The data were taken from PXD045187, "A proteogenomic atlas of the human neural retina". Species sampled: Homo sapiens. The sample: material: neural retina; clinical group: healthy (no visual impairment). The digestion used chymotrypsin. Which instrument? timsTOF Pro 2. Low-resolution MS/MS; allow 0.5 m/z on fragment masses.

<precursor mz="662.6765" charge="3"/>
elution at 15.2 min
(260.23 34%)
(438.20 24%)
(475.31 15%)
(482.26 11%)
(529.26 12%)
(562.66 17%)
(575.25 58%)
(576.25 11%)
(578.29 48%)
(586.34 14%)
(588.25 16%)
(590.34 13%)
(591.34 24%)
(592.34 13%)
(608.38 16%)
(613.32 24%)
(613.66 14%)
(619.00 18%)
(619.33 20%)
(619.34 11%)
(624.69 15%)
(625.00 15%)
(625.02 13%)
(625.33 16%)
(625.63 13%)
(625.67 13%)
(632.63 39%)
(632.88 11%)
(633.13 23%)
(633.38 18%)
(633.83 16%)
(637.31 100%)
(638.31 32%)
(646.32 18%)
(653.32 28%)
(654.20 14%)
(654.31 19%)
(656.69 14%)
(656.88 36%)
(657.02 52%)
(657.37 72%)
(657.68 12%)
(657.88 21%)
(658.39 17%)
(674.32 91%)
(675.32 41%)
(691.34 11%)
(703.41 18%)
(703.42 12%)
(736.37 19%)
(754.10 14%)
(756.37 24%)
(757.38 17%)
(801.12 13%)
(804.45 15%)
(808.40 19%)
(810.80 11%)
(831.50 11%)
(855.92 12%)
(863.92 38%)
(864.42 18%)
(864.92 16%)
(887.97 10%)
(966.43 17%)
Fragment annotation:
* 260.23 = y2 +KL
* 475.31 = y4 +SQ
* 590.34 = y5 +D
* 703.41 = y6 +I
* 831.50 = y7 +K
* 608.38 = y12^2+
* 438.20 = b4
* 575.25 = b5 +H
* 674.32 = b6 +V
* 578.29 = b12^2+
* 756.37 = b15^2+ +KID
* 863.92 = b17^2+ +SQ
* 576.25 = b5 isotope
* 675.32 = b6 isotope
Sequences that fit:
* DNAHHVPGGGNVKIDSQKL | very high, 99%
PTMs: none
Elemental formula: C84H136N28O28
Monoisotopic mass: 1985.0079 Da
Cleavages seen: 9 of 18
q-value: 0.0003
From protein: Microtubule-associated protein 2 (MAP2, P11137)
Protein positions: 1744-1762
Observed mass: 1985.008 Da